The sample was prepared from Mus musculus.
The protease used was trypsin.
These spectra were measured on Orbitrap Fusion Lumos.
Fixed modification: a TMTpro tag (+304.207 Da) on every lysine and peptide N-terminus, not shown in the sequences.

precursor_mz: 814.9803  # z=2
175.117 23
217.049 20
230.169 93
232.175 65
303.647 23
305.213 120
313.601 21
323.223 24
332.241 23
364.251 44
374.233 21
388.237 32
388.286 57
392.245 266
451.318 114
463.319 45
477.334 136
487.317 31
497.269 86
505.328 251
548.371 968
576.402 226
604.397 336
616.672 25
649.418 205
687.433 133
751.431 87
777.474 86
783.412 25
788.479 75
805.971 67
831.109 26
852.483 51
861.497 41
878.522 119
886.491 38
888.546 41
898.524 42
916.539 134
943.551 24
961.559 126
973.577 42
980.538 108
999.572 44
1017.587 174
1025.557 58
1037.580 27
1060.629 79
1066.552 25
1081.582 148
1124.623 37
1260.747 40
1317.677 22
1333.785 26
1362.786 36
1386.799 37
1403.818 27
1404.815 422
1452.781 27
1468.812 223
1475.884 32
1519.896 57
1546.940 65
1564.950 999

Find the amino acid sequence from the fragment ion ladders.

Given a precursor m/z of 814.9803 and a charge of 2+, the neutral mass equals 1627.946 Da.

y series, reading in from the C-terminus, initial value water plus a proton (19.018):
y1 451.318: +432.300 = K(+304.21)
y2 548.371: +97.053 = P
y3 649.418: +101.047 = T
y4 777.474: +128.056 = Q
y5 878.522: +101.048 = T
y6 1025.557: +147.035 = M(+15.99)
y7 1124.623: +99.066 = V
Intact peptide (MH+) less the final y ion: 504.33 = tentatively L/I + S, or T + V, after taking off the terminal +304.21, order unknown

b series, N-terminal end first, starting from the mass of a proton (1.007):
b1 392.245: +391.238 = S with the terminal +304.21
b2 505.328: +113.083 = L/I
b3 604.397: +99.069 = V
b4 751.431: +147.034 = M(+15.99)
b5 852.483: +101.052 = T
b6 980.538: +128.055 = Q
b7 1081.582: +101.044 = T
Between the last b ion and the whole peptide (MH+ - H2O): 529.36 = tentatively K(+304.21) + P, order unknown

The matched sequence, SIVM(+15.99)TQTPK, has a theoretical mass of 1627.946 Da. These steps cannot tell L from I.

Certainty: 0.99
Matched peaks: tag ion 305.213 | a1 364.251 | b1 392.245 | y1 451.318 | a2 477.334 | b2-H2O 487.317 | b2 505.328 | y2 548.371 | a3 576.402 | b3 604.397 | y3 649.418 | b4-CH4SO 687.433 | b4 751.431 | y4 777.474 | b5-CH4SO 788.479 | precursor-H2O++ 805.971 | b5 852.483 | y5-NH3 861.497 | y5 878.522 | b6-CH4SO 916.539 | y6-CH4SO 961.559 | b6 980.538 | b7-CH4SO 1017.587 | y6 1025.557 | y7-CH4SO 1060.629 | b7 1081.582 | y7 1124.623